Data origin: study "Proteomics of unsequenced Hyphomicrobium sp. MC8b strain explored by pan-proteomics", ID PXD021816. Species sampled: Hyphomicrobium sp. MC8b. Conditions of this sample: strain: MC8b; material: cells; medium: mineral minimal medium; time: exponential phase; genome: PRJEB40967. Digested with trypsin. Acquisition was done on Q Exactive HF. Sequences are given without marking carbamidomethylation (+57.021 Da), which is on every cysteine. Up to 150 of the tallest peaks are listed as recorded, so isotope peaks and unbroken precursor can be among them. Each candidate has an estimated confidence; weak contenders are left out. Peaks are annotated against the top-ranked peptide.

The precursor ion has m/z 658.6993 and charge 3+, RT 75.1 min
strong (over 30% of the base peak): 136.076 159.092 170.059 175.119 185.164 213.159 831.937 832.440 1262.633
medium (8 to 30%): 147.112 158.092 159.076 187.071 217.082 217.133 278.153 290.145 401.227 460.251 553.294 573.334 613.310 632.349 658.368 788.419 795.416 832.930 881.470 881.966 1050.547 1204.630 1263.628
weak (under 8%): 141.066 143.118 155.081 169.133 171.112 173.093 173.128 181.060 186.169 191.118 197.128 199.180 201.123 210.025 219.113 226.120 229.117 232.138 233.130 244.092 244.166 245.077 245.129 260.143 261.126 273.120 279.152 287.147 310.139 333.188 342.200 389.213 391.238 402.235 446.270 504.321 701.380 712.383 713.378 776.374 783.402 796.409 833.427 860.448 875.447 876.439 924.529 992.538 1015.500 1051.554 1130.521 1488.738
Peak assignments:
175.119,y(1) +R
290.145,y(2) +D
389.213,y(3) +V
460.251,y(4) +A
573.334,y(5) +L
788.419,y(7) +SQ
1050.547,y(9) +YV
1262.633,y(11) +PD
783.402,y(13)++ +FR
831.937,y(14)++ +P
881.470,y(15)++ +V
213.159,b(2) +VI
924.529,b(8)
701.380,b(12)++
158.092,y(1)-NH3
273.120,y(2)-NH3
185.164,a(2)
143.118,int. AV-CO
169.133,int. VP-CO
171.112,int. AV
197.128,int. VP
217.133,int. PF-CO
245.129,int. PF
401.227,int. PFR
613.310,int. PFRPD
776.374,int. PFRPDY
136.076,Y immonium
186.169,a(2) 13C
832.440,y(14)++ 13C
881.966,y(15)++ 13C
1051.554,y(9) 13C
1263.628,y(11) 13C
Possible identities:
* VIVPFRPDYVSQLAVDR [0.99]
Mods: none; Elemental formula: C91H144N24O25; Calculated monoisotopic mass: 1973.0734 Da; Share of listed intensity explained: 59%; Bonds covered: 11 of 16; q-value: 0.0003; Neutral mass: 1973.076 Da